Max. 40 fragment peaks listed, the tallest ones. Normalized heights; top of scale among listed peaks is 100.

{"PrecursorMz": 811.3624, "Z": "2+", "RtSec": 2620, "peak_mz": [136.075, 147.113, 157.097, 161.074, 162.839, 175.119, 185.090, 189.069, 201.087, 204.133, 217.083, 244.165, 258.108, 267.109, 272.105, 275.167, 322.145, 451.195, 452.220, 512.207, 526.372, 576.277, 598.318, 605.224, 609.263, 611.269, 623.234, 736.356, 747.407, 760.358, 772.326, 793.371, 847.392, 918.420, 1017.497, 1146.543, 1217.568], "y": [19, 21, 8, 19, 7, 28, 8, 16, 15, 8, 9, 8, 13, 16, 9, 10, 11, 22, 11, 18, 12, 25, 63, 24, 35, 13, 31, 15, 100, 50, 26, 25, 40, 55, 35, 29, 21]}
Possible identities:
#1 GMTDAEVASPSHEYK - 0.99
Modifications: none
Molecular formula: C68H104N18O26S
Share of listed intensity explained: 50%
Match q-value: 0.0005
From protein: Peptidase M13 N-terminal domain-containing protein (g.19840, A0A1B6G491)
Protein positions: 662-676
Neutral mass: 1620.710 Da
Peaks accounted for: 136.075 [immonium Y], 147.113 [y1], 157.097 [SP-28 internal], 161.074 [a2], 185.090 [SP internal], 189.069 [b2], 201.087 [AE internal], 217.083 [TD internal], 267.109 [HE internal], 272.105 [b3-18], 451.195 [PSHE internal], 576.277 [y4], 605.224 [b6], 760.358 [y6], 847.392 [y7], 918.420 [y8], 1017.497 [y9], 1146.543 [y10], 1217.568 [y11]

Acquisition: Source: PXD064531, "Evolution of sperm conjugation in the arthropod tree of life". The sample: organism: Cuerna striata; material: spermatostyles (pooled from several males); extract: SDS-PAGE gel slice, in-gel tryptic digest; fraction: gel slice 2. The digesting enzyme was trypsin. Run on Orbitrap Fusion Lumos.